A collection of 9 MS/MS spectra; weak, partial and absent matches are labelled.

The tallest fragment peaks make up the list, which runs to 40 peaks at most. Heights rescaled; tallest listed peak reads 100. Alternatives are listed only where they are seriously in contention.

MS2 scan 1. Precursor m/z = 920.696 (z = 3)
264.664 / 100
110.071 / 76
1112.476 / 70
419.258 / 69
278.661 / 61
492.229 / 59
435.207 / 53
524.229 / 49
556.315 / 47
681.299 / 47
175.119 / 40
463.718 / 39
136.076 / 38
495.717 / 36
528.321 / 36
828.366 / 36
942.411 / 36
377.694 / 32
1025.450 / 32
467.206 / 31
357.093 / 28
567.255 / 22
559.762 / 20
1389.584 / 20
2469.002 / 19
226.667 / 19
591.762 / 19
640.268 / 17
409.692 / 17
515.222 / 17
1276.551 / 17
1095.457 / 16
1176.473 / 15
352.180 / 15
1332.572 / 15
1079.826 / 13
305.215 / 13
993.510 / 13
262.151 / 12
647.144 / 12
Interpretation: not identified
Precursor neutral mass: 2759.066 Da

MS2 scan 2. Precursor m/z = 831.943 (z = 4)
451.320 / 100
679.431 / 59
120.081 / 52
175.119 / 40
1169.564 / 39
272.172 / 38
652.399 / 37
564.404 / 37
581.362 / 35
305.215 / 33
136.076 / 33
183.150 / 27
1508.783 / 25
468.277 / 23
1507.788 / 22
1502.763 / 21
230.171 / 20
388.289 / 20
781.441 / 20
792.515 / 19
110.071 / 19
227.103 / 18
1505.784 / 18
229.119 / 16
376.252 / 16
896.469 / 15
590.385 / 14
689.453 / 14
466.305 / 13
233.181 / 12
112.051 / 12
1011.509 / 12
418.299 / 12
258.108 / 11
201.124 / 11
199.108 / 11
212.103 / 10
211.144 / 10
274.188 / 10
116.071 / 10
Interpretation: no peptide assigned
Precursor neutral mass: 3323.743 Da

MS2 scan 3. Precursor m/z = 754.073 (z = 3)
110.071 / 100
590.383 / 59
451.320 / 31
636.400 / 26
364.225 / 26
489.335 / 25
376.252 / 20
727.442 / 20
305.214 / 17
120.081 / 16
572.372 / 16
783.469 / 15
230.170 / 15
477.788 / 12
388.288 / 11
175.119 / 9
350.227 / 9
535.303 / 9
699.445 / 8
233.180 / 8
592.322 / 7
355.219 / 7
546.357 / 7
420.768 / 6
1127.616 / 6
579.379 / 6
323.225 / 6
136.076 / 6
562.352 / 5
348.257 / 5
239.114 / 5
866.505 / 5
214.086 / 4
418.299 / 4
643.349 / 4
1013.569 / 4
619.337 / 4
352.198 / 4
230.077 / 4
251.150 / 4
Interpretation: not identified
Precursor neutral mass: 2259.197 Da

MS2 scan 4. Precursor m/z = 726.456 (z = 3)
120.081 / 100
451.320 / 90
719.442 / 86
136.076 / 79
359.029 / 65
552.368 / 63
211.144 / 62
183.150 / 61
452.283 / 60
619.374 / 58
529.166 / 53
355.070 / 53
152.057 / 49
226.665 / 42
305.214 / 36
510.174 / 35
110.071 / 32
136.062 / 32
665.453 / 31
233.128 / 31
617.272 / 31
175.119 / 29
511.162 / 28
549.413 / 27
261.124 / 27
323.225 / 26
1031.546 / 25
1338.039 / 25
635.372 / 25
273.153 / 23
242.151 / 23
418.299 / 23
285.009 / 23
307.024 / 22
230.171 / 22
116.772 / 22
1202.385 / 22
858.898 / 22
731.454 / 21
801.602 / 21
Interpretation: [TMTpro]-FPVAPLIPYPLITK[TMTpro]
ID confidence: moderate
Precursor neutral mass: 2176.346 Da
Interpreted peaks:
120.081 / 100 = Imm-F
451.320 / 90 = y1
719.442 / 86 = b4
136.076 / 79 = Imm-Y
359.029 / 65 = ?
552.368 / 63 = y2
211.144 / 62 = ?
183.150 / 61 = ?
452.283 / 60 = b1
619.374 / 58 = ?
529.166 / 53 = ?
355.070 / 53 = ?
152.057 / 49 = ?
226.665 / 42 = ?
305.214 / 36 = whole tag
510.174 / 35 = ?
110.071 / 32 = ?
136.062 / 32 = ?
665.453 / 31 = y3
233.128 / 31 = ?
617.272 / 31 = ?
175.119 / 29 = ?
511.162 / 28 = ?
549.413 / 27 = ?
261.124 / 27 = ?
323.225 / 26 = ?
1031.546 / 25 = ?
1338.039 / 25 = ?
635.372 / 25 = ?
273.153 / 23 = ?
242.151 / 23 = ?
418.299 / 23 = ?
285.009 / 23 = ?
307.024 / 22 = ?
230.171 / 22 = ?
116.772 / 22 = ?
1202.385 / 22 = ?
858.898 / 22 = ?
731.454 / 21 = ?
801.602 / 21 = ?

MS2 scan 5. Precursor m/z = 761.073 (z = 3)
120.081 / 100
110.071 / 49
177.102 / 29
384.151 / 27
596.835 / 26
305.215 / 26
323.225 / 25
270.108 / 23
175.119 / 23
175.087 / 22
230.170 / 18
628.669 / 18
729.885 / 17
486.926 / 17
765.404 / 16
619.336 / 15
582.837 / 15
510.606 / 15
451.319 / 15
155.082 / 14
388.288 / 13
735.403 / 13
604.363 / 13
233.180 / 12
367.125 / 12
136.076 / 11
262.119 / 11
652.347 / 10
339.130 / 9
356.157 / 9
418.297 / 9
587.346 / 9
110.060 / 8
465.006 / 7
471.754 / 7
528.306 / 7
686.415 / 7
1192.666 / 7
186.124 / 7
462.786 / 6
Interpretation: none found
Precursor neutral mass: 2280.197 Da

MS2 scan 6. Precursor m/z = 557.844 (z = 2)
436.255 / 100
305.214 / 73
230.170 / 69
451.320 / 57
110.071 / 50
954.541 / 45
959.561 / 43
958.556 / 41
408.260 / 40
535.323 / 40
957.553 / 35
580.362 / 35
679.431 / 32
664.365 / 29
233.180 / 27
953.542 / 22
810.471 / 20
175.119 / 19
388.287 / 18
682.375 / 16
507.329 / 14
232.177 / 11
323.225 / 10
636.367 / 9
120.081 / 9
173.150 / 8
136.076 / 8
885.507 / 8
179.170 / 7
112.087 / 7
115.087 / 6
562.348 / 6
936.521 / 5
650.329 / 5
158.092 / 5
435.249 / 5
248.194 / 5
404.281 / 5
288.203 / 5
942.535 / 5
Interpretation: not identified
Precursor neutral mass: 1113.673 Da

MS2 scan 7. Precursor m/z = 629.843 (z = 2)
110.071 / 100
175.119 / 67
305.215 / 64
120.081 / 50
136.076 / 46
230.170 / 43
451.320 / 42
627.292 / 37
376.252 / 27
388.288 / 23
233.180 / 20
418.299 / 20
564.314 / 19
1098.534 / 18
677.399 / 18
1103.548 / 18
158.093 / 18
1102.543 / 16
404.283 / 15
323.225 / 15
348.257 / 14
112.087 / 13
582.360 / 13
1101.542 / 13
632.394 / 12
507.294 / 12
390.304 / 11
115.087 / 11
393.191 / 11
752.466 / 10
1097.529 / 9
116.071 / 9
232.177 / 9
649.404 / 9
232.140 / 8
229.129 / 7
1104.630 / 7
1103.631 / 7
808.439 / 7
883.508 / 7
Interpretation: no reliable match
Precursor neutral mass: 1257.671 Da

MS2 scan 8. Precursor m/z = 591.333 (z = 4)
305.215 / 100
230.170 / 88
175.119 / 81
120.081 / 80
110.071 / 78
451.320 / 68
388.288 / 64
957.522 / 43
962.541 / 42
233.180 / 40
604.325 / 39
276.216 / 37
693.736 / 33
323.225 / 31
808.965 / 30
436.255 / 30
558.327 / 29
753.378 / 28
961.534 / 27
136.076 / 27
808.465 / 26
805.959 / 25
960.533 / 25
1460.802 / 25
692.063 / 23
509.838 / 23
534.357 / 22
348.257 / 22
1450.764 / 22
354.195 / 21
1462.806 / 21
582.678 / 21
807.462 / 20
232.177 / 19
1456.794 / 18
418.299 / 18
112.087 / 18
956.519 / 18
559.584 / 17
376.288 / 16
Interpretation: not identified
Precursor neutral mass: 2361.303 Da

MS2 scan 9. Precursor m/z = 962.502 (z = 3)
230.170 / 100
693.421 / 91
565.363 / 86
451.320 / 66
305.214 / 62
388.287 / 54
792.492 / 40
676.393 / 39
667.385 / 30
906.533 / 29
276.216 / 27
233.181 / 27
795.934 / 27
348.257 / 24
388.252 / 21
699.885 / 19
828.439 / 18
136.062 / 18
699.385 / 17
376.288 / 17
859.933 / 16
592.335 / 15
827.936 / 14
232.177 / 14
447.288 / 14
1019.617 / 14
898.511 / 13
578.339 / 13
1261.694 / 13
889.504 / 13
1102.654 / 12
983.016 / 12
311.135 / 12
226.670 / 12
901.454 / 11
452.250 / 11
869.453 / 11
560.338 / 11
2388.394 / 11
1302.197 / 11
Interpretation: unknown
Precursor neutral mass: 2884.484 Da

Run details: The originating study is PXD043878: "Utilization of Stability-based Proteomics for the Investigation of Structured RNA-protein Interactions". Sample: Homo sapiens. Experimental condition: strain: LNCaP; material: nuclear lysate. Enzyme: trypsin. MS2 spectra: HCD, acquired on Orbitrap Exploris 480.